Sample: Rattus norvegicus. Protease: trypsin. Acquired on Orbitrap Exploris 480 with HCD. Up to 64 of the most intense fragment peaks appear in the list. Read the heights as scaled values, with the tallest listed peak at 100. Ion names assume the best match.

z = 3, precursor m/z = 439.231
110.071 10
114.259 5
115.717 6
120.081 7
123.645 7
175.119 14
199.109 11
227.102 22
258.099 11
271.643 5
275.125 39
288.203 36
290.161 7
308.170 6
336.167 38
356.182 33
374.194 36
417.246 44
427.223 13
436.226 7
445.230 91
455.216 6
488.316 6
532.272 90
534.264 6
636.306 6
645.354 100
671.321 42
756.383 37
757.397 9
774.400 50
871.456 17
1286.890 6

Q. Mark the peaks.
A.
645.354  y5
445.230  b4
532.272  y4
774.400  y6
417.246  y3
671.321  b6
275.125  b2
336.167  b6^2
756.383  y6-18
374.194  b3
288.203  y2
356.182  b3-18
227.102  PE internal
871.456  y7
175.119  y1
427.223  b4-18
199.109  PE-28 internal
110.071  immonium H
436.226  y7^2
308.170  HVA internal
455.216  PELD internal
271.643  b5^2

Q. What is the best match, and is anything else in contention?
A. HHVAPELDELR
Match confidence: 99%
Could also be: none